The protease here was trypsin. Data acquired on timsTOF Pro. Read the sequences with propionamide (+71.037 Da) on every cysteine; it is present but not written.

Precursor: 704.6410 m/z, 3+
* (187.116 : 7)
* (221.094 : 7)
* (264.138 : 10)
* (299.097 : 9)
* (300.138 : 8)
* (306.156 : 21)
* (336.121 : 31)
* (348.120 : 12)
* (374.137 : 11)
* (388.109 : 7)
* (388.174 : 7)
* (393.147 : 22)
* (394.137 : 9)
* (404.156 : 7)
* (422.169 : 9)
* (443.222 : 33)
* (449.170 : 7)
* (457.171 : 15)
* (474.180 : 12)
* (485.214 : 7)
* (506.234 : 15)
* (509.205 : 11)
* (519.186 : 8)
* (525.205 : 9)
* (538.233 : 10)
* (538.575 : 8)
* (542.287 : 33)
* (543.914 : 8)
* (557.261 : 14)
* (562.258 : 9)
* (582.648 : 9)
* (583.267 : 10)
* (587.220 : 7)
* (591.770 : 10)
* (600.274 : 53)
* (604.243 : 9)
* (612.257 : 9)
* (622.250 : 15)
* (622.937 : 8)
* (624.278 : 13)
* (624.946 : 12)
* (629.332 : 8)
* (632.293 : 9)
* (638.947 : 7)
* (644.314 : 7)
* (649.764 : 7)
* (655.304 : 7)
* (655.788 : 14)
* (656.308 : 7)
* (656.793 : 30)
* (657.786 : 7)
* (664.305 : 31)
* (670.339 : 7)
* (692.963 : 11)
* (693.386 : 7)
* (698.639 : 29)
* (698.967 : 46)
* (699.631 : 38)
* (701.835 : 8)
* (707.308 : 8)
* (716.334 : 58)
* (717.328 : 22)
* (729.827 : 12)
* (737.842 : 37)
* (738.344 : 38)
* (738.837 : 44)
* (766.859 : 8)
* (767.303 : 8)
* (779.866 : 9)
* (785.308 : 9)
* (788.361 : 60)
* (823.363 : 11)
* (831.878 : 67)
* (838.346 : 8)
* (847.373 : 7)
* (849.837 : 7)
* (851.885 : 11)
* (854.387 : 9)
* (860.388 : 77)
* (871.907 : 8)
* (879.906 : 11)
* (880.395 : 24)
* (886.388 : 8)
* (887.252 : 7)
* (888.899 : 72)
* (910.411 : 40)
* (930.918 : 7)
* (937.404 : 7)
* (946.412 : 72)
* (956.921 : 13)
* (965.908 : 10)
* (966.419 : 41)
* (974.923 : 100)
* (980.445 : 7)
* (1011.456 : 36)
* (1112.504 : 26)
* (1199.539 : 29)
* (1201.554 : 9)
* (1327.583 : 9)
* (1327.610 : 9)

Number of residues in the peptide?
Residue count: 19.

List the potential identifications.
YGDGGSTFQSTTGHCVHMR, probability 0.99

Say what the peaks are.
974.923 = y18 2+, 860.388 = y15 2+, 888.899 = y16 2+, 946.412 = y17 2+, 831.878 = y14 2+, 788.361 = y13 2+, 716.334 = y5, 600.274 = y10 2+, 698.967 = prec-NH3 3+, 966.419 = y18-NH3 2+, 910.411 = y7, 738.344 = y12 2+ isotope, 737.842 = y12 2+, 1011.456 = y8, 542.287 = y4, 443.222 = y3, 664.305 = y11 2+, 336.121 = b3, 1199.539 = y10, 698.639 = prec-H2O 3+, 1112.504 = y9, 880.395 = y16-NH3 2+, 306.156 = y2, 506.234 = y8 2+, 655.788 = y11-NH3 2+, 851.885 = y15-NH3 2+, 823.363 = y14-NH3 2+, 965.908 = y18-H2O 2+, 785.308 = b8, 1327.610 = y11, 519.186 = b6-H2O, 767.303 = b8-H2O, 937.404 = y17-H2O 2+, 655.304 = y11-H2O 2+, 221.094 = b2

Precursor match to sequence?
The computed m/z is 704.6389; the error is therefore +3.0 ppm.